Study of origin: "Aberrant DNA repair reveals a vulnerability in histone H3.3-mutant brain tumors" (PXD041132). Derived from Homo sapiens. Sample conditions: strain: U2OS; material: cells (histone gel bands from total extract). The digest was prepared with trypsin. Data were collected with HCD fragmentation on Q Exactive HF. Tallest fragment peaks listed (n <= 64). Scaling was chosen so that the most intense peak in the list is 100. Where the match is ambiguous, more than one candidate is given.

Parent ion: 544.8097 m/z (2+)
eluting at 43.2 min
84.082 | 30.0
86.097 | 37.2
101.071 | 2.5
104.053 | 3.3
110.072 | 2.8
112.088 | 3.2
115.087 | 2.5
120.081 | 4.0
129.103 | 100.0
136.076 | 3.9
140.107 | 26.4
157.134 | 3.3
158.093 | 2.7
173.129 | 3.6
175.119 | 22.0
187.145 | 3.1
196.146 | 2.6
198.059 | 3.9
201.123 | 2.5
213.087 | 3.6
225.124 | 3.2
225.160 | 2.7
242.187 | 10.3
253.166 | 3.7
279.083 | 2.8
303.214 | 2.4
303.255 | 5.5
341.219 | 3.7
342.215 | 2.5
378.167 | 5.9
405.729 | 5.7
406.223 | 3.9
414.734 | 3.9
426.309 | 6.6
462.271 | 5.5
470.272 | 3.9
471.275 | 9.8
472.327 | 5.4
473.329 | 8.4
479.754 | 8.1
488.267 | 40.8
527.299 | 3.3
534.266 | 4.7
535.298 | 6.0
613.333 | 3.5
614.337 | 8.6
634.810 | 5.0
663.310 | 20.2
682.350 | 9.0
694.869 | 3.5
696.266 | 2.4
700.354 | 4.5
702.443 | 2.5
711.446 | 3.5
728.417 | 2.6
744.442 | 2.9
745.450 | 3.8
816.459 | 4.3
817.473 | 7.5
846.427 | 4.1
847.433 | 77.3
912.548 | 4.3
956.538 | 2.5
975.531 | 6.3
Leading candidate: LKK(+56.03)ERPDF
Conf.: 90%
PTMs: propionylation on K3
Monoisotopic mass: 1087.6026 Da
Intensity explained: 45%
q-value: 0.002
Protein: Cytochrome c oxidase subunit NDUFA4 (NDUFA4, O00483)
Location: 74-81
Organism: Homo sapiens
Fragment ions: 84.08 is imm(K-NH3), 86.10 is imm(L/I), 112.09 is imm(R-NH3), 120.08 is imm(F), 225.16 is b2-NH3, 242.19 is b2, 378.17 is y3, 426.31 is b3, 462.27 is b7++, 470.27 is internal K(+56.03)ER, 479.75 is y7-NH3++, 488.27 is y7++, 534.27 is y4, 663.31 is y5, 711.45 is b5, 847.43 is y6, 975.53 is y7